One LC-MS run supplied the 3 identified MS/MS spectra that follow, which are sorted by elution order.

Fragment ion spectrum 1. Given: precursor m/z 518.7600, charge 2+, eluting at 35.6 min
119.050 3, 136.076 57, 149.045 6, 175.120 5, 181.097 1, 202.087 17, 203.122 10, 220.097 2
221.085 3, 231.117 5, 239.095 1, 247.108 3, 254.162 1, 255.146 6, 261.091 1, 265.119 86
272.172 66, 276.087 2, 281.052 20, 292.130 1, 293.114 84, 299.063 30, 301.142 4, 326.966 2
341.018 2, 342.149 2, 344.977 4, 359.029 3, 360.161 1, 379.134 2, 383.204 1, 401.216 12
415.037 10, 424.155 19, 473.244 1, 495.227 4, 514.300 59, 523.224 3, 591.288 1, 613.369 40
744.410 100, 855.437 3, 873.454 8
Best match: YQ[+0.9840]MVLEPR 99%
Formula: C46H73N11O14S | Source protein: Ephrin type-A receptor 1 (EPHA1, P21709) | Residues the ladder does not order: none
Identified fragments: 175.120 y1+ +R; 272.172 y2+ +P; 401.216 y3+ +E; 514.300 y4+ +L; 613.369 y5+ +V; 744.410 y6+ +M; 873.454 y7+ +Q[+0.9840]; 293.114 b2+ +YQ[+0.9840]; 424.155 b3+ +M; 523.224 b4+ +V; 254.162 y2-H2O+; 255.146 y2-NH3+; 383.204 y3-H2O+; 855.437 y7-H2O+; 276.087 b2-NH3+; 265.119 a2+; 495.227 a4+; 203.122 int(MV-CO); 231.117 int(MV); 261.091 int(Q[+0.9840]M); 360.161 int(Q[+0.9840]MV); 473.244 int(Q[+0.9840]MVL); 136.076 Imm-Y

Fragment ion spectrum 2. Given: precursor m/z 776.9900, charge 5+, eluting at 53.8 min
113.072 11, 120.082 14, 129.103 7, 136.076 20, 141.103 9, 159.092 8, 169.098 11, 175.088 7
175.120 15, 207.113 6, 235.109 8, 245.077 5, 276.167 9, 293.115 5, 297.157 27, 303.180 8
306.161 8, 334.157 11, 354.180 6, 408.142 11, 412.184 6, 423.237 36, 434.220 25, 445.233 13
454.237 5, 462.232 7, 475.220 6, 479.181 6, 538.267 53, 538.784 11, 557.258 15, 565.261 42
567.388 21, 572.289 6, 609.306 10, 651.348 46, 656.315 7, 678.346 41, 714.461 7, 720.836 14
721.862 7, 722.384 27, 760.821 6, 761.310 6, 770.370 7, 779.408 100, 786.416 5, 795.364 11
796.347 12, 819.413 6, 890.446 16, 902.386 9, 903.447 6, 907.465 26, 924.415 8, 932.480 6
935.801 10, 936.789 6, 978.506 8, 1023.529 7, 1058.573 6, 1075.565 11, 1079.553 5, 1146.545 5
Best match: [+42.0106]-ATDVDREDKLWLKPYVDLQAYEDPAQGALDFTR 85%
Formula: C174H262N44O57 | Source protein: Ephrin type-A receptor 1 (EPHA1, P21709) | Residues the ladder does not order: A1-D23
Identified fragments: 175.120 y1+ +R; 276.167 y2+ +T; 423.237 y3+ +F; 538.267 y4+ +D; 651.348 y5+ +L; 722.384 y6+ +A; 779.408 y7+ +G; 907.465 y8+ +Q; 454.237 y8++; 978.506 y9+ +A; 1075.565 y10+ +P; 890.446 y8-NH3+; 445.233 y8-H2O++; 141.103 int(PA-CO); 169.098 int(PA); 207.113 int(AY-CO); 235.109 int(AY); 245.077 int(ED); 293.115 int(YE); 297.157 int(PAQ); 354.180 int(PAQG); 408.142 int(YED); 412.184 int(DPAQ); 475.220 int(PYVD); 479.181 int(AYED); 120.082 Imm-F; 136.076 Imm-Y; 159.092 Imm-W

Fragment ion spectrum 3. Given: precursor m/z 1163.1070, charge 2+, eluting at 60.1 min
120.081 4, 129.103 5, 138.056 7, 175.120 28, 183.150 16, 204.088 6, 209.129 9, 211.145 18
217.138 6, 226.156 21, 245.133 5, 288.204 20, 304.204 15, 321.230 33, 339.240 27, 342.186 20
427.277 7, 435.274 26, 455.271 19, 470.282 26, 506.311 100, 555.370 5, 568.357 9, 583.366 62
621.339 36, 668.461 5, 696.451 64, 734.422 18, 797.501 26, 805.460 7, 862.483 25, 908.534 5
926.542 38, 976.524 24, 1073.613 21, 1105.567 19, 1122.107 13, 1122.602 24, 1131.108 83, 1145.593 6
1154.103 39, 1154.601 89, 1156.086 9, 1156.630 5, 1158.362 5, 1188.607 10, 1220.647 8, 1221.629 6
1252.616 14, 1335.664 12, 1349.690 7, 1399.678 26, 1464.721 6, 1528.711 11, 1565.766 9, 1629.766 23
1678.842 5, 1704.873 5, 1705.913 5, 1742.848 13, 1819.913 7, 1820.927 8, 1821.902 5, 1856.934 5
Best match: KPIMIITEFM[+15.9949]ENGALDAFLR 99%
Formula: C105H169N25O30S2 | Source protein: Ephrin type-A receptor 1 (EPHA1, P21709) | Residues the ladder does not order: K1-P2
Identified fragments: 175.120 y1+ +R; 288.204 y2+ +L; 435.274 y3+ +F; 506.311 y4+ +A; 621.339 y5+ +D; 734.422 y6+ +L; 805.460 y7+ +A; 862.483 y8+ +G; 976.524 y9+ +N; 1105.567 y10+ +E; 1399.678 y12+ +FM[+15.9949]; 1528.711 y13+ +E; 1629.766 y14+ +T; 1742.848 y15+ +I; 226.156 b2+ +KP; 339.240 b3+ +I; 470.282 b4+ +M; 583.366 b5+ +I; 696.451 b6+ +I; 797.501 b7+ +T; 926.542 b8+ +E; 1073.613 b9+ +F; 1220.647 b10+ +M[+15.9949]; 1349.690 b11+ +E; 1704.873 b15+; 1819.913 b16+ +D; 1188.607 y11-CH4SO+; 1464.721 y13-CH4SO+; 1565.766 y14-CH4SO+; 1678.842 y15-CH4SO+; 209.129 b2-NH3+; 321.230 b3-H2O+; 908.534 b8-H2O+; 555.370 a5+; 1131.108 parent-CH4SO++; 1154.103 parent-H2O++; 1154.601 parent-NH3++; 183.150 int(PI-CO); 211.145 int(PI); 217.138 int(IM-CO); 245.133 int(IM); 342.186 int(PIM); 455.271 int(PIMI); 568.357 int(PIMII); 120.081 Imm-F; 1820.927 b16+ 13C

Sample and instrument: The sample material stems from Homo sapiens. Enzyme: trypsin. Acquired with HCD fragmentation.